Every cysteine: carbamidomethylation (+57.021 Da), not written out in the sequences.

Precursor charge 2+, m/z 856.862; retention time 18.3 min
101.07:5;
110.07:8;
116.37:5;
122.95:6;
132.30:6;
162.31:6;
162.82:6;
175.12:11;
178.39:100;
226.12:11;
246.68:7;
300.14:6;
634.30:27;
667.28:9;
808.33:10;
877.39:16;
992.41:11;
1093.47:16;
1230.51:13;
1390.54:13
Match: PPQCHTDQDCLGER
Assignment confidence: secure, 99%
PTMs: only the fixed ones
Elemental formula: C67H105N23O26S2
Theoretical neutral mass: 1711.7043 Da
Explained intensity: 43%
Backbone bonds with an ion: 7 of 13
Species: Homo sapiens
Precursor neutral mass: 1711.709 Da
Peptide ends: one end was not made by the enzyme
Stretches of unproven order: P2-Q3, H5-T6, Q8-D9, C10-E13
Peak assignments:
101.07  immonium Q
110.07  immonium H
175.12  y1
226.12  int. PQ
634.30  y5
808.33  y13++
877.39  y7
992.41  y8
1230.51  y10
1390.54  y11

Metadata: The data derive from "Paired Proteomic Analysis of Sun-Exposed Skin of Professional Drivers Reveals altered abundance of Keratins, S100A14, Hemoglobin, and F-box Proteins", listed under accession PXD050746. Material from Homo sapiens was analysed. Recorded for this sample: material: facial skin (microdermabrasion sample). For digestion, trypsin was used. Run on Orbitrap Fusion Lumos, fragmented with HCD.